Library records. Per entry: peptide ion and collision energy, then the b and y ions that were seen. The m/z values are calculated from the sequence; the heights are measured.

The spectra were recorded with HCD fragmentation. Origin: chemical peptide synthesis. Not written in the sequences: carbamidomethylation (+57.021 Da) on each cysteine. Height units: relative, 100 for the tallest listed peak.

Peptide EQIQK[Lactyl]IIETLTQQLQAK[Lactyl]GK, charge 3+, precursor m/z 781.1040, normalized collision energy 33
147.113	15	y1
204.134	77	y2
258.108	43	b2
350.187	7	b5++
358.719	2	y6++
371.193	14	b3
404.250	78	y3
406.729	11	b6++
463.271	15	b7++
475.287	87	y4
486.777	3	y8++
499.251	14	b4
527.793	6	b8++
537.301	3	y9++
578.316	4	b9++
603.346	71	y5
685.382	8	b11++
699.367	73	b5
716.430	96	y6
749.412	3	b12++
812.451	100	b6
813.441	33	b13++
844.489	64	y7
925.535	36	b7
972.547	48	y8
1054.578	15	b8
1073.595	100	y9
1155.626	13	b9
1186.679	17	y10
1287.727	18	y11
1416.769	15	y12
1529.853	6	y13

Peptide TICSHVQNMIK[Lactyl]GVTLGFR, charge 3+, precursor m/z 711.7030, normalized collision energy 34
175.119	14	y1
215.139	10	b2
322.187	1	y2
379.209	12	y3
475.277	5	y8++
492.293	9	y4
593.341	33	y5
692.409	11	y6
749.430	100	y7
836.454	4	y14++
949.547	84	y8
1062.631	19	y9
1193.671	2	y10
1307.714	3	y11
1435.773	2	y12
1441.693	2	b12
1534.841	2	y13

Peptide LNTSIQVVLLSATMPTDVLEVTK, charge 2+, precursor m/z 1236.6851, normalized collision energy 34
147.113	20	y1
228.134	69	b2
248.160	34	y2
329.182	32	b3
347.229	27	y3
416.214	15	b4
476.271	28	y4
529.298	15	b5
589.356	27	y5
688.424	25	y6
968.578	18	b9
1001.551	100	y9
1132.592	23	y10
1233.640	30	y11
1304.677	24	y12
1391.709	44	y13
1504.793	30	y14
1617.877	23	y15
1716.945	18	y16

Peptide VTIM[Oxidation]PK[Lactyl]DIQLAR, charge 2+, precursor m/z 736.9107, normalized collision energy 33
175.119	5	y1
201.123	7	b2
246.156	3	y2
314.207	5	b3
359.240	3	y3
458.267	1	y7++
461.243	5	b4
487.299	4	y4
506.793	18	y8++
558.296	1	b5
580.311	7	y9++
600.383	11	y5
636.853	1	y10++
715.410	9	y6
915.526	5	y7
1012.579	100	y8
1159.614	11	y9
1272.698	2	y10
1298.702	1	b11

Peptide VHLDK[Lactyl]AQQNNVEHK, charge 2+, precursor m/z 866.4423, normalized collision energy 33
147.113	3	y1
237.135	100	b2
284.172	30	y2
350.219	38	b3
413.214	11	y3
432.732	1	b7++
465.246	17	b4
496.762	1	b8++
512.283	5	y4
553.783	1	b9++
610.805	3	b10++
626.326	7	y5
634.323	2	y10++
660.339	2	b11++
665.362	17	b5
691.837	1	y11++
724.860	1	b12++
736.399	16	b6
740.369	12	y6
748.379	6	y12++
793.390	4	b13++
816.908	30	y13++
864.457	10	b7
868.427	9	y7
992.516	6	b8
996.486	13	y8
1067.523	26	y9
1106.559	5	b9
1220.602	10	b10
1267.639	19	y10
1319.670	9	b11
1382.666	37	y11
1448.713	15	b12
1495.750	46	y12
1585.772	1	b13

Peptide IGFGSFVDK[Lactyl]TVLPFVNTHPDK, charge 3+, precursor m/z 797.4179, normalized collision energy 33
147.113	4	y1
171.113	6	b2
262.140	2	y2
318.181	2	b3
359.193	20	y3
375.203	2	b4
405.709	1	y7++
462.235	3	b5
479.243	1	y8++
496.251	8	y4
512.261	1	b9++
527.769	18	y9++
562.785	2	b10++
584.311	3	y10++
597.299	6	y5
609.303	2	b6
708.372	6	b7
711.342	12	y6
810.410	19	y7
823.398	16	b8
891.475	1	y15++
957.479	13	y8
1023.515	7	b9
1054.532	100	y9
1124.562	5	b10
1167.616	25	y10
1223.631	4	b11
1266.684	9	y11
1336.715	1	b12
1367.732	8	y12
1567.848	1	y13
1682.875	2	y14

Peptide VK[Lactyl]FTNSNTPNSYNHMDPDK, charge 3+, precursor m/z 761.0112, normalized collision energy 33
147.113	65	y1
300.192	80	b2
359.193	100	y3
447.260	13	b3
474.219	13	y4
605.260	13	y5
659.280	20	y11++
1106.457	13	y9
1220.500	11	y10
1317.553	61	y11

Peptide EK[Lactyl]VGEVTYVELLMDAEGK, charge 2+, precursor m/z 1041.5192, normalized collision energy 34
147.113	26	y1
204.134	20	y2
330.166	100	b2
333.177	9	y3
404.214	25	y4
429.234	34	b3
519.241	38	y5
650.281	27	y6
763.365	30	y7
876.450	18	y8
1005.492	43	y9
1104.561	28	y10
1267.624	23	y11
1368.672	45	y12
1467.740	19	y13
1653.804	18	y15
1752.872	12	y16

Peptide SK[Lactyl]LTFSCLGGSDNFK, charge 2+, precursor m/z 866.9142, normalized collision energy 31
147.113	7	y1
288.155	100	b2
294.181	5	y2
401.239	37	b3
408.224	12	y3
502.287	11	b4
523.251	4	y4
610.283	8	y5
649.356	2	b5
666.798	1	y12++
667.305	9	y6
724.326	32	y7
736.388	2	b6
793.861	1	b14++
823.398	1	y14++
837.410	12	y8
997.441	1	y9
1009.502	1	b8
1066.524	1	b9
1325.604	1	b12

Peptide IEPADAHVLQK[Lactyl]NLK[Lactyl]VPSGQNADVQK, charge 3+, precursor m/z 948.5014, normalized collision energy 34
147.113	4	y1
243.134	10	b2
275.171	3	y2
374.240	5	y3
411.224	2	b4
489.267	6	y4
522.259	14	y10++
560.304	7	y5
571.794	2	y11++
597.288	1	b6
637.841	2	b11++
674.347	6	y6
694.862	4	b12++
734.347	5	b7
751.404	2	b13++
802.405	1	y7
833.415	13	b8
851.462	1	b14++
859.427	8	y8
946.459	12	y9
949.503	44	y16++
949.523	44	b16++
1043.512	100	y10
1074.558	8	b10
1142.580	17	y11
1142.600	17	b20++
1274.674	7	b11
1342.696	7	y12
1388.717	9	b12
1455.780	1	y13
1501.801	12	b13
1701.917	3	b14
1800.985	2	b15